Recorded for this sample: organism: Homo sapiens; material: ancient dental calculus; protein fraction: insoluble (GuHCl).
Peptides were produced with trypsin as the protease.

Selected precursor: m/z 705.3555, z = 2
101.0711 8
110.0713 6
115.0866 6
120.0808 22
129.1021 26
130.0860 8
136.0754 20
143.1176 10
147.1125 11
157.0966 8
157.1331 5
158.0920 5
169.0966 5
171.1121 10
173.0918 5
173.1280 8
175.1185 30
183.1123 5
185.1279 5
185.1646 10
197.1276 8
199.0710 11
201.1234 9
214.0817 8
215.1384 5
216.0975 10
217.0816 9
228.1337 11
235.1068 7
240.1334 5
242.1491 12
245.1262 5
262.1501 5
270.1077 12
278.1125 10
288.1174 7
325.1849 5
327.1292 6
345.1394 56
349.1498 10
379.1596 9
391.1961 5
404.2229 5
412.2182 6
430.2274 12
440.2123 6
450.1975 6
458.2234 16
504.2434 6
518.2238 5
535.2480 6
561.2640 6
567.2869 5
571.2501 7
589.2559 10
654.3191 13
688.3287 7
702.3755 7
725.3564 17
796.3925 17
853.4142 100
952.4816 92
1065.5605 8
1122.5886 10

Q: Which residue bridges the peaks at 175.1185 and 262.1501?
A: The observed gap, 87.0316, agrees with the residue mass of serine (S), 87.0320.

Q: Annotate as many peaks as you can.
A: {"853.4142": "y9", "952.4816": "y10", "345.1394": "b4", "175.1185": "y1", "129.1021": "int. VG-CO", "136.0754": "Imm-Y", "725.3564": "y7", "796.3925": "y8", "458.2234": "b5", "654.3191": "y6", "270.1077": "b3-H2O", "430.2274": "a5", "242.1491": "int. AGI", "199.0710": "b2-H2O", "228.1337": "int. VGA", "1122.5886": "y12", "171.1121": "int. GI", "143.1176": "int. GI-CO", "217.0816": "b2", "157.0966": "int. VG", "1065.5605": "y11", "235.1068": "int. YA", "288.1174": "b3", "327.1292": "b4-H2O", "440.2123": "b5-H2O", "262.1501": "y2", "173.0918": "int. TA", "567.2869": "y5", "404.2229": "y4", "245.1262": "y2-NH3", "158.0920": "y1-NH3"}

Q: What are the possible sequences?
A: N[Deamidated]TAGIVGAASYAASR
Confidence in the match: 98%
Competing matches: -

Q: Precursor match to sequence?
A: Calc. m/z 705.3546, error +1.3 ppm.

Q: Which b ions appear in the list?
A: b2, b3, b4 and b5.

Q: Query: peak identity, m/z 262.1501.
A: The identity of the m/z 262.1501 peak is y2: the last 2 residues (SR), charge 1+.